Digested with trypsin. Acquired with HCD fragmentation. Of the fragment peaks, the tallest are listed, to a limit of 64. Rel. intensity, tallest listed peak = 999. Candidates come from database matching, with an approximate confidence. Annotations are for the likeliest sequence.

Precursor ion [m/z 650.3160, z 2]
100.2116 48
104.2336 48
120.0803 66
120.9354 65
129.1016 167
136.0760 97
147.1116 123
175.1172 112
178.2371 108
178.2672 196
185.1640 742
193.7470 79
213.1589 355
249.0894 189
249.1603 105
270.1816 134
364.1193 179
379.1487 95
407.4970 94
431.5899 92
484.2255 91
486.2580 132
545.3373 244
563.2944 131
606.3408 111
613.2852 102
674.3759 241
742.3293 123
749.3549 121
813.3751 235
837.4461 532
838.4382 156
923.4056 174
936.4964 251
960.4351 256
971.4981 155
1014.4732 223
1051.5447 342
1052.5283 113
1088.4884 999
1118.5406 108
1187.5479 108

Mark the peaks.
175.1172 = y1 +R; 545.3373 = y5; 674.3759 = y6 +E; 837.4461 = y7 +Y; 936.4964 = y8 +V; 1051.5447 = y9 +D; 249.0894 = b2 +M(+15.99)T; 364.1193 = b3 +D; 136.0760 = imm(Y)

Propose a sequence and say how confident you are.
{"M(+15.99)TDVYEGSLIR": "99%"}